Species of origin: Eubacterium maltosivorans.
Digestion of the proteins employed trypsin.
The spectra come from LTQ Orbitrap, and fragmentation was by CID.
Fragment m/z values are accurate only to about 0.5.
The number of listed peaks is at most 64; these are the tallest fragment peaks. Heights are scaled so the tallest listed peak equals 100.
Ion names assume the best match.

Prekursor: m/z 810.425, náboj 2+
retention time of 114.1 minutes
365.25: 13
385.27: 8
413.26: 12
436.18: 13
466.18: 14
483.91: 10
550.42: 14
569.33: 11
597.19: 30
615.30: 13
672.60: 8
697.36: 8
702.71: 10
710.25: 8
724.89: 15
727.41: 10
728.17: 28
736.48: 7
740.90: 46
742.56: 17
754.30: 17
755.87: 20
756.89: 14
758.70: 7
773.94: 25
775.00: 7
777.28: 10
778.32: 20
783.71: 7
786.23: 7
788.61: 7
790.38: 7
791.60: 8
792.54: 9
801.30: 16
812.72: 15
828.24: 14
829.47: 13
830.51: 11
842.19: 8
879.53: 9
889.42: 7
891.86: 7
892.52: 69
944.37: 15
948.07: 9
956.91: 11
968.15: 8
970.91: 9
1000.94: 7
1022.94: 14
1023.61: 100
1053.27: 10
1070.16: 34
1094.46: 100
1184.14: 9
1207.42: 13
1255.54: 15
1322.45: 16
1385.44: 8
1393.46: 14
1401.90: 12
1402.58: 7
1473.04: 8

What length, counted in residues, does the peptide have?
It has 15 residues.

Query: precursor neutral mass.
Result 1618.835 Da; calc: (m/z − 1.00728) × 2.

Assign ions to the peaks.
365.25 = y_3 +FAK, 436.18 = y_4 +A, 550.42 = y_5 +N, 778.32 = y_7 +DI, 892.52 = y_8 +N, 1023.61 = y_9 +M, 1094.46 = y_10 +A, 1207.42 = y_11 +L, 1322.45 = y_12 +D, 1393.46 = y_13 +A, 697.36 = y_13^2+, 413.26 = b_4, 597.19 = b_6 +LA, 728.17 = b_7 +M, 842.19 = b_8 +N, 1070.16 = b_10 +DI, 1255.54 = b_12 +NA, 1402.58 = b_13 +F, 710.25 = b_7-H2O, 1385.44 = b_13-NH3, 385.27 = a_4, 569.33 = a_6, 801.30 = p-H2O^2+

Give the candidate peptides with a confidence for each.
ILADLAMNDINAFAK [99%]